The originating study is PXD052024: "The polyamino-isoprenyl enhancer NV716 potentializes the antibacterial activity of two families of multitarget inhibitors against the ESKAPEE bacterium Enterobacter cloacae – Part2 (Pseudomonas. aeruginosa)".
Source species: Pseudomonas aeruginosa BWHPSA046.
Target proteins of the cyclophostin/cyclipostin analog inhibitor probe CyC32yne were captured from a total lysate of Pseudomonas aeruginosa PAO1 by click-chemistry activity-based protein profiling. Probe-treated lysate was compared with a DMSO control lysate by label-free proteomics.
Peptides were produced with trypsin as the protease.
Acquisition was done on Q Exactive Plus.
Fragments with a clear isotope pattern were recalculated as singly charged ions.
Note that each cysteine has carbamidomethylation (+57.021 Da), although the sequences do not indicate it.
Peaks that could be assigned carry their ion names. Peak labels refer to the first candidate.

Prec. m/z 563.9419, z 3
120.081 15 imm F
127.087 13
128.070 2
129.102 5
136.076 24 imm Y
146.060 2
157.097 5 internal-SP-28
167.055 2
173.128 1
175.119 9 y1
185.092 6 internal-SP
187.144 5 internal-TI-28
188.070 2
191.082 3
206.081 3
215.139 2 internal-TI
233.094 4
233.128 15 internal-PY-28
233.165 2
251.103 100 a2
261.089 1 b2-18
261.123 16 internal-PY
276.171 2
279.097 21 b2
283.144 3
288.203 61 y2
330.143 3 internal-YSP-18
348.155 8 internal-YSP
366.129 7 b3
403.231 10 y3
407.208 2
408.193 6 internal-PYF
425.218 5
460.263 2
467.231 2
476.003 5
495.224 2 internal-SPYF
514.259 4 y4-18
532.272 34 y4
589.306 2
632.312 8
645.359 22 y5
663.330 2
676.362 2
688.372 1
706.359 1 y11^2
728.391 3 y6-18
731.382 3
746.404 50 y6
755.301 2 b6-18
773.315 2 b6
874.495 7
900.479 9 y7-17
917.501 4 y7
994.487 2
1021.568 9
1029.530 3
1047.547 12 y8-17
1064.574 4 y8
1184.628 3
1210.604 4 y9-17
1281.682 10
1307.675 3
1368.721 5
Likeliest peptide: DYSPYFK(+43.01)TIEDLR
Posterior probability: 90%
Chemical formula: C77H112N18O25
Precursor mass error: -0.4 ppm
Bonds covered: 10 of 12
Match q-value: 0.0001
Residues whose order the peaks leave open: D1-Y2, P4-Y5